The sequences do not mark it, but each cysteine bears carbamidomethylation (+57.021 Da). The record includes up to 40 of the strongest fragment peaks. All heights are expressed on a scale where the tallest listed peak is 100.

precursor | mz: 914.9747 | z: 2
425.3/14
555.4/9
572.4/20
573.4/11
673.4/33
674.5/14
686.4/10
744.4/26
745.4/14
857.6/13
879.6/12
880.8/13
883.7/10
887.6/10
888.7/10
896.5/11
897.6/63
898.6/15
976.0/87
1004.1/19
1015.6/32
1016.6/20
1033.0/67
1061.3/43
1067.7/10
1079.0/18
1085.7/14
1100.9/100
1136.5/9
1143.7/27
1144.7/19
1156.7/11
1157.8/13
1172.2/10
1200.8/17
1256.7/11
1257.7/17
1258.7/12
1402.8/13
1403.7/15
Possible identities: {"AAISETLQTGLATFYSR": "99%"}
Mods: none | Molecular formula: C81H129N21O27 | Error: -1.0 ppm | Explained intensity: 49% | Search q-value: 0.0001 | Species: Chlamydomonas reinhardtii | Neutral mass: 1827.935 Da | Order taken from the database: A2-T6, T9-G10, Y15-R17
Peaks accounted for:
y3 425.3
y4 572.4
y5 673.4
y6 744.4
y7 857.6
y9 1015.6
y10 1143.7
y11 1256.7
y16++ 879.6
b6 573.4
b7 686.4
b11 1085.7
b12 1156.7
b13 1257.7
y8-H2O 896.5
b11-H2O 1067.7
a9 887.6
b6-H2O or y4-NH3 555.4
b9-H2O or y8-NH3 897.6
y5 13C 674.5
y6 13C 745.4
y9 13C 1016.6
y10 13C 1144.7
b13 13C 1258.7

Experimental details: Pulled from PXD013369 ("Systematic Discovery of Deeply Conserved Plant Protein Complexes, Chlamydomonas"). The sample was obtained from Chlamydomonas reinhardtii. Sample conditions: run type: fraction series; material: whole cells; fraction: 50. Cleavage enzyme: trypsin. Which fragmentation method? CID. The fragment scans are low resolution (about ±0.5 m/z).